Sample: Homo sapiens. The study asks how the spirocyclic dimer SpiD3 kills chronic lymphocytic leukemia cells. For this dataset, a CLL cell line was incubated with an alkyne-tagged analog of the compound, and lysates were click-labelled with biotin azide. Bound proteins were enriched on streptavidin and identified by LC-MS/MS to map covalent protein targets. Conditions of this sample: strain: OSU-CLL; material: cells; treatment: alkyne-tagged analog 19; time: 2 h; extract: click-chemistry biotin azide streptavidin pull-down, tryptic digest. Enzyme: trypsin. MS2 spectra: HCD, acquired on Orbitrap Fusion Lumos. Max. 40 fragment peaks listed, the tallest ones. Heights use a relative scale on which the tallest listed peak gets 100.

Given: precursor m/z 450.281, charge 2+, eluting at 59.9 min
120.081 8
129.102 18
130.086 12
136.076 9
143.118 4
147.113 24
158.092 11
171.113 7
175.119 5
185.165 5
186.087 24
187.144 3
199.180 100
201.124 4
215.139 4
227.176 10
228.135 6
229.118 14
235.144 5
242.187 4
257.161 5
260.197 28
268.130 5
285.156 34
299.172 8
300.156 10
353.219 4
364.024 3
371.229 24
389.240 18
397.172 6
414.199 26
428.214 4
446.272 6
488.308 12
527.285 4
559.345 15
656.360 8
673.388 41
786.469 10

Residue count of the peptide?
Length: 8 residues.

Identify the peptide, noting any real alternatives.
LINAVELK
Reliability: 99%

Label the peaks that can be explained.
129.102 is y1-18, 130.086 is y1-17, 143.118 is internal-AV-28, 147.113 is y1, 158.092 is internal-NA-28, 171.113 is internal-AV, 186.087 is internal-NA, 199.180 is a2, 201.124 is internal-VE-28, 227.176 is b2, 228.135 is internal-IN, 229.118 is internal-VE, 242.187 is y2-18, 260.197 is y2, 285.156 is internal-NAV, 299.172 is internal-INA, 300.156 is internal-AVE, 371.229 is y3-18, 389.240 is y3, 414.199 is internal-NAVE, 488.308 is y4, 559.345 is y5, 656.360 is y6-17, 673.388 is y6, 786.469 is y7

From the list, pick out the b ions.
b2.

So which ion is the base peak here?
The peak at m/z 199.180 belongs to a2, i.e. the first 2 residues (LI), charge 1+, minus CO.